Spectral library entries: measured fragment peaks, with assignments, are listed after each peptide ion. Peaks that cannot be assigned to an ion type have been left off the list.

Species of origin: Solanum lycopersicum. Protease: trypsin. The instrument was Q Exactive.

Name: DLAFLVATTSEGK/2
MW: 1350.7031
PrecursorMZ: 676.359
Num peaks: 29
120.081 325 immonium F
129.102 141 y1-18
147.113 74 y1
185.129 34 internal-LA
185.164 34 internal-LV-28
186.123 43 y2-18
191.118 104 internal-AF-28
201.123 875 a2
204.134 176 y2
213.160 35 internal-LV
219.113 138 internal-AF
229.118 999 b2
233.165 101 internal-FL-28
261.160 97 internal-FL
300.155 832 b3
315.167 42 y3-18
332.197 113 internal-LAF
333.178 112 y3
420.207 196 y4
447.223 185 b4
521.257 162 y5
560.311 42 b5
622.306 253 y6
693.342 588 y7
792.410 672 y8
887.484 32 y9-18
905.493 456 y9
1052.567 233 y10
1123.597 155 y11
Probability correct: 99%